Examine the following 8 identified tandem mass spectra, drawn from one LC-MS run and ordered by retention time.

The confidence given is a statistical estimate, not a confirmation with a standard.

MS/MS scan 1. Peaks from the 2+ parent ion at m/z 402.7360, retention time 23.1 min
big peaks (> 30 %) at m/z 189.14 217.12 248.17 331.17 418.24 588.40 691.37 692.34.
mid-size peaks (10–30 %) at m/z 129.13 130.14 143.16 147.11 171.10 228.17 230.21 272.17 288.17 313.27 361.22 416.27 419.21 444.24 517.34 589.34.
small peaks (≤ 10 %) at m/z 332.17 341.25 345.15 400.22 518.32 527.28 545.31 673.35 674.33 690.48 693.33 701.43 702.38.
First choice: ICAVGITK
P(correct): 90%
Protein's organism: Homo sapiens
What each peak is: 147.11 -> y1, 248.17 -> y2, 361.22 -> y3, 418.24 -> y4, 517.34 -> y5, 588.40 -> y6, 691.37 -> y7, 217.12 -> b2, 288.17 -> b3, 444.24 -> b5, 129.13 -> y1-H2O, 230.21 -> y2-H2O, 400.22 -> y4-H2O, 673.35 -> y7-H2O, 189.14 -> a2, 416.27 -> a5, 419.21 -> y4+i, 518.32 -> y5+i, 589.34 -> y6+i, 692.34 -> y7+i

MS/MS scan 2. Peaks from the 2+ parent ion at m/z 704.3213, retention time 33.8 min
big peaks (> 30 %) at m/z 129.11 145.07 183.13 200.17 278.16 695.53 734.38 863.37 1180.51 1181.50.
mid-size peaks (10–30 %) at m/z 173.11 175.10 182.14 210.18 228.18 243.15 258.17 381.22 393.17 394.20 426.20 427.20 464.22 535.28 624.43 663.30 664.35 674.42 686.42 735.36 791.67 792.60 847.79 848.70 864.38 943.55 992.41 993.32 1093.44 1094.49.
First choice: QVSTEEAQAWCR
P(correct): 90%
Protein's organism: Homo sapiens
What each peak is: 175.10 -> y1, 278.16 -> y2, 464.22 -> y3, 535.28 -> y4, 663.30 -> y5, 734.38 -> y6, 863.37 -> y7, 992.41 -> y8, 1093.44 -> y9, 1180.51 -> y10, 228.18 -> b2, 674.42 -> b6, 210.18 -> b2-H2O, 200.17 -> a2, 695.53 -> parent-H2O^2, 664.35 -> y5+i, 735.36 -> y6+i, 864.38 -> y7+i, 993.32 -> y8+i, 1094.49 -> y9+i, 1181.50 -> y10+i

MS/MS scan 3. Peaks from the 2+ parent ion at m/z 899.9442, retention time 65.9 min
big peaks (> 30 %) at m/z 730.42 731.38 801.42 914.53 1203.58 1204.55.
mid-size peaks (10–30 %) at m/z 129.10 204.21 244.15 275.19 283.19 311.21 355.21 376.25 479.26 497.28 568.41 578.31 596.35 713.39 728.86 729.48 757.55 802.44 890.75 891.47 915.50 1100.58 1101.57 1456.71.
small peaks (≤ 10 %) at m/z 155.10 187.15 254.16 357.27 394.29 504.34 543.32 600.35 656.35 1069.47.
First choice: VGEGPGVCWLAPEQTAGK
P(correct): 90%
Protein's organism: Homo sapiens
What each peak is: 204.21 -> y2, 275.19 -> y3, 376.25 -> y4, 504.34 -> y5, 730.42 -> y7, 801.42 -> y8, 914.53 -> y9, 1100.58 -> y10, 1203.58 -> y11, 1456.71 -> y14, 728.86 -> y14^2, 757.55 -> y15^2, 497.28 -> b6, 596.35 -> b7, 1069.47 -> b11, 187.15 -> y2-NH3, 713.39 -> y7-NH3, 479.26 -> b6-H2O, 578.31 -> b7-H2O, 568.41 -> a7, 129.10 -> a2 or y1-H2O, 890.75 -> parent-H2O^2, 731.38 -> y7+i, 802.44 -> y8+i, 915.50 -> y9+i, 1101.57 -> y10+i, 1204.55 -> y11+i

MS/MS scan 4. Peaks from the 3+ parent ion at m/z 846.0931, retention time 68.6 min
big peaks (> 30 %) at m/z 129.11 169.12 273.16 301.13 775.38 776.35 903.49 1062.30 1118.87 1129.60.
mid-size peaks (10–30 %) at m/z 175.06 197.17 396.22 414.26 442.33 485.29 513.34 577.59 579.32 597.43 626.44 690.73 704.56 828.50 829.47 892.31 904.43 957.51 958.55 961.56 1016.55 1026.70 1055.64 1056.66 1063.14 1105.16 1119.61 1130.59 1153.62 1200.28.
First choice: HYIAMFESSQNVLLKPTESWR
P(correct): 99%
Cleavages seen: 10 of 20; Protein's organism: Homo sapiens
What each peak is: 175.06 -> y1, 775.38 -> y6, 903.49 -> y7, 1016.55 -> y8, 1129.60 -> y9, 1026.70 -> y17^2, 1062.30 -> y18^2, 1118.87 -> y19^2, 1200.28 -> y20^2, 301.13 -> b2, 414.26 -> b3, 485.29 -> b4, 892.31 -> b7, 704.56 -> b12^2, 396.22 -> b3-H2O, 273.16 -> a2, 776.35 -> y6+i, 904.43 -> y7+i, 1130.59 -> y9+i

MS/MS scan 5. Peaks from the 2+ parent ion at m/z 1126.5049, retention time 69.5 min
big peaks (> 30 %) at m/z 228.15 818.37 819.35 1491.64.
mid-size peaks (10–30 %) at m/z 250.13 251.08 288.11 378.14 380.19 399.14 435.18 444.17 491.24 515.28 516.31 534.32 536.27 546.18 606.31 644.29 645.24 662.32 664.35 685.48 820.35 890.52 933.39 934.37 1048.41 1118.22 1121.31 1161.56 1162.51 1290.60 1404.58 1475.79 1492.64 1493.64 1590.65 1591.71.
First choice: VQTDAFVSNELDDPDDLQCK
P(correct): 90%
Protein's organism: Homo sapiens
What each peak is: 250.13 -> y2, 378.14 -> y3, 491.24 -> y4, 606.31 -> y5, 818.37 -> y7, 933.39 -> y8, 1048.41 -> y9, 1161.56 -> y10, 1290.60 -> y11, 1404.58 -> y12, 1491.64 -> y13, 1590.65 -> y14, 228.15 -> b2, 444.17 -> b4, 515.28 -> b5, 662.32 -> b6, 644.29 -> b6-H2O, 819.35 -> y7+i, 934.37 -> y8+i, 1162.51 -> y10+i, 1492.64 -> y13+i, 1591.71 -> y14+i

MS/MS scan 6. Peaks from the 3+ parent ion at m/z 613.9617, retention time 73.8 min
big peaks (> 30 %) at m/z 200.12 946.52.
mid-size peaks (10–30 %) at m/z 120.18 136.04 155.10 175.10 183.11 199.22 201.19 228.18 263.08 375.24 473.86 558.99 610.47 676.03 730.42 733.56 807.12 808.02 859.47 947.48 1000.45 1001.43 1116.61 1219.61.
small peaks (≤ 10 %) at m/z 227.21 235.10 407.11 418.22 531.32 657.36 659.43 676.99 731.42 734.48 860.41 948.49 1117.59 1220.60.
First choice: NLFDMCGISEAQLKDR
P(correct): 90%
Protein's organism: Homo sapiens
What each peak is: 175.10 -> y1, 418.22 -> y3, 531.32 -> y4, 659.43 -> y5, 730.42 -> y6, 859.47 -> y7, 946.52 -> y8, 473.86 -> y8^2, 1116.61 -> y10, 558.99 -> y10^2, 1219.61 -> y11, 610.47 -> y11^2, 676.03 -> y12^2, 733.56 -> y13^2, 807.12 -> y14^2, 228.18 -> b2, 375.24 -> b3, 200.12 -> a2, 120.18 -> imm(F), 731.42 -> y6+i, 860.41 -> y7+i, 947.48 -> y8+i, 1117.59 -> y10+i, 1220.60 -> y11+i

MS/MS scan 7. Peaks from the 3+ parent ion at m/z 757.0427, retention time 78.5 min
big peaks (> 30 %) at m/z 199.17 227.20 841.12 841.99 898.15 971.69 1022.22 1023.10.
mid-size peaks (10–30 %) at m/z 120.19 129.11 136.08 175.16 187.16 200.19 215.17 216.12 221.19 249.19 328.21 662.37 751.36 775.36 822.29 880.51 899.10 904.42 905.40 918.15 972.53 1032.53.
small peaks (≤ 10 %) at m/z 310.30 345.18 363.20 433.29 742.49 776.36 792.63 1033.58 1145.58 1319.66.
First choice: LLTFNPTYCALKELNDEER
P(correct): 90%
Protein's organism: Homo sapiens
What each peak is: 175.16 -> y1, 433.29 -> y3, 662.37 -> y5, 775.36 -> y6, 904.42 -> y7, 1032.53 -> y8, 1145.58 -> y9, 1319.66 -> y11, 792.63 -> y13^2, 841.12 -> y14^2, 898.15 -> y15^2, 971.69 -> y16^2, 1022.22 -> y17^2, 227.20 -> b2, 328.21 -> b3, 310.30 -> b3-H2O, 199.17 -> a2, 751.36 -> parent-H2O^3, 120.19 -> imm(F), 136.08 -> imm(Y), 905.40 -> y7+i, 1033.58 -> y8+i

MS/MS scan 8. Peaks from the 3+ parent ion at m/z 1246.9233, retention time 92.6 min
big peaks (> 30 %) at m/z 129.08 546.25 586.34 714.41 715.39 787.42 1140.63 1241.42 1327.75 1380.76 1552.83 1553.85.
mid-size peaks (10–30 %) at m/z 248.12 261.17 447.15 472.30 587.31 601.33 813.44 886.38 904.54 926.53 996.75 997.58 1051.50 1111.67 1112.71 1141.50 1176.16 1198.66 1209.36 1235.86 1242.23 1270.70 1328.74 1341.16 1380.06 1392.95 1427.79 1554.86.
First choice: LTKEEILENWNMFVGSQATNYGEDLTKNHDEL
P(correct): 90%
Cleavages seen: 7 of 31; Protein's organism: Homo sapiens
What each peak is: 261.17 -> y2, 1270.70 -> y11, 996.75 -> y18^2, 1209.36 -> y31^3, 472.30 -> b4, 601.33 -> b5, 714.41 -> b6, 715.39 -> b6+i

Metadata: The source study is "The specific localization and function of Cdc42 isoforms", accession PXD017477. The sample comes from Homo sapiens. GFP-Trap pull-down from transfected HEK cell lysates, on-bead trypsin/LysC digestion, C18 StageTip desalting; nanoLC C18 50 cm, 100 min gradient, Orbitrap Fusion with HCD and ion-trap MS/MS; Sequest HT/Proteome Discoverer search results (.msf). Sample conditions: strain: HEK; material: cell lysate; extract: GFP-Trap immunoprecipitation, on-bead trypsin/LysC digest; time: 2 days after transfection. Proteins were cut into peptides with trypsin. These are HCD spectra acquired on Orbitrap Fusion. Low-resolution MS/MS; allow 0.5 m/z on fragment masses.